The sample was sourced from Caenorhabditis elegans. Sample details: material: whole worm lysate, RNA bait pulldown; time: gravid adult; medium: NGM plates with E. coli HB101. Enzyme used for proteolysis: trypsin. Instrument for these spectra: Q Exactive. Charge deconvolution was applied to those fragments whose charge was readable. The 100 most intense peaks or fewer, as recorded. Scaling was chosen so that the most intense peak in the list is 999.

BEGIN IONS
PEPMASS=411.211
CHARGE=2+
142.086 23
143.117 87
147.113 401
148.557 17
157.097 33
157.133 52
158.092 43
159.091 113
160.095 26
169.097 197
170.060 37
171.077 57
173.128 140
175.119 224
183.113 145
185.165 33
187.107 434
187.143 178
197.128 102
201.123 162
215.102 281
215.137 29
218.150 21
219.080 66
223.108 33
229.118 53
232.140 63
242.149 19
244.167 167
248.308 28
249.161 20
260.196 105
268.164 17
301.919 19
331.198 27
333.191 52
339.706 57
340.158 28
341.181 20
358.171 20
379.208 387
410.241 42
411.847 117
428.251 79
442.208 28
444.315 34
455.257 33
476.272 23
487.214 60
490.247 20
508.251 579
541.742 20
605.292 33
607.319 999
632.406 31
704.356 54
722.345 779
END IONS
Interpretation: VDVEFGR
ID confidence: confident
Other candidates: none in contention
PTMs: none
Molecular formula: C36H56N10O12
Calculated monoisotopic mass: 820.4079 Da
Protein match: Pre-mRNA-splicing factor SYF2 (CELE_K07A12.5, A0A0K3ATL3)
Precursor neutral mass: 820.407 Da
Order not fixed by the main ion series: none
Marked peaks: 158.092 -> y1-NH3, 175.119 -> y1, 187.107 -> a2, 201.123 -> VE-CO internal, 215.102 -> b2, 229.118 -> VE internal, 232.140 -> y2, 379.208 -> y3, 508.251 -> y4, 607.319 -> y5, 722.345 -> y6